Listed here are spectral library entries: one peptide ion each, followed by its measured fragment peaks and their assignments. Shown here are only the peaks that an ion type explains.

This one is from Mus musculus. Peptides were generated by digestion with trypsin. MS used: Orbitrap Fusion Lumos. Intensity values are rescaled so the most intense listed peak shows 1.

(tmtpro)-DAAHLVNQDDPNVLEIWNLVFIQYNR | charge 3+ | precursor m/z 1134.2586
110.071 [0.187] <immonium H>
159.091 [0.062] <immonium W>
175.118 [0.097] <y1>
212.102 [0.177] <PN internal>
301.129 [0.059] <WN internal>
311.171 [0.124] <PNV internal>
414.212 [0.073] <IWN internal>
420.240 [0.147] <b1>
452.224 [0.074] <y3>
491.277 [0.126] <b2>
534.320 [0.071] <a3>
562.314 [0.596] <b3>
580.283 [0.104] <y4>
671.378 [0.258] <a4>
693.365 [0.080] <y5>
699.373 [1.000] <b4>
784.461 [0.071] <a5>
812.457 [0.528] <b5>
840.434 [0.242] <y6>
911.524 [0.321] <b6>
939.502 [0.190] <y7>
1025.566 [0.167] <b7>
1052.585 [0.121] <y8>
1153.625 [0.075] <b8>
1166.627 [0.234] <y9>
1268.651 [0.149] <b9>
1352.705 [0.341] <y10>
1366.656 [0.146] <b10-NH3>
1383.678 [0.492] <b10>
1465.789 [0.192] <y11>
1480.733 [0.072] <b11>
1577.749 [0.095] <b12-NH3>
1594.773 [0.256] <b12>
1594.830 [0.171] <y12>
1665.847 [0.053] <a13>
1693.841 [0.167] <b13>
1707.914 [0.170] <y13>
1935.970 [0.063] <b15>
Probability: 99%

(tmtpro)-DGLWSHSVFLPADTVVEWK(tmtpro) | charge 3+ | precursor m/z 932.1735
110.071 [0.568] <immonium H>
120.080 [0.145] <immonium F>
159.091 [0.124] <immonium W>
207.087 [0.082] <SH-H2O internal>
225.098 [0.111] <SH internal>
284.123 [0.195] <PAD internal>
305.214 [0.206] <cleaved tag>
385.170 [0.105] <PADT internal>
420.241 [0.156] <b1>
451.319 [0.543] <y1>
562.351 [0.144] <a3>
590.346 [0.450] <b3>
637.398 [0.293] <y2>
748.429 [0.180] <y3-H2O>
766.440 [0.243] <y3>
776.424 [0.403] <b4>
845.446 [0.373] <b5-H2O>
863.456 [0.665] <b5>
865.508 [0.182] <y4>
972.521 [0.210] <a6>
982.505 [0.241] <b6-H2O>
1000.515 [0.332] <b6>
1059.552 [0.216] <a7>
1069.537 [1.000] <b7-H2O>
1087.547 [0.970] <b7>
1168.604 [0.550] <b8-H2O>
1186.617 [0.169] <b8>
1305.688 [0.114] <a9>
1333.685 [0.243] <b9>
1348.740 [0.099] <y9>
Probability: 99%